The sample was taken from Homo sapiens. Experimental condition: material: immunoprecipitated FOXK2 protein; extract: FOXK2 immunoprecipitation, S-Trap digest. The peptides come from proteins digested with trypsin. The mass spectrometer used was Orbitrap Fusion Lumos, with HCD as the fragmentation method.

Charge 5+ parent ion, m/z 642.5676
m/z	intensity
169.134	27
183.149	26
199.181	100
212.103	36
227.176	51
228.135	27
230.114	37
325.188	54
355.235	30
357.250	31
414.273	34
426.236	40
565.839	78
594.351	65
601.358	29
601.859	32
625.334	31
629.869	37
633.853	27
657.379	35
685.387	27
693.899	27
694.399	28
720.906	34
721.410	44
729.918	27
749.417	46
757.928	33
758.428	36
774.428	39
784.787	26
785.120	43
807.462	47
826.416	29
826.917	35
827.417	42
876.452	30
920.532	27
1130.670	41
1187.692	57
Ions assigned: 357.250 is y3 +PIK, 920.532 is y7, 1187.692 is y10 +PLG, 594.351 is y10 2+, 629.869 is y11 2+ +A, 693.899 is y12 2+ +Q, 757.928 is y13 2+ +Q, 807.462 is y14 2+ +V, 784.787 is y21 3+, 227.176 is b2 +II, 355.235 is b3 +Q, 685.387 is y12-NH3 2+, 749.417 is y13-NH3 2+, 199.181 is a2, 325.188 is int(PVQ), 426.236 is int(TPVQ), 694.399 is y12 2+ M+1, 758.428 is y13 2+ M+1, 785.120 is y21 3+ M+1
Peptide call: IIQTAQTTPVQTVTIVQQAPLGQH[+57.0215]QLPIK
Confidence in the match: 30%
Next best: another sequence or form (confidence 70%)
Precursor neutral mass: 3207.802 Da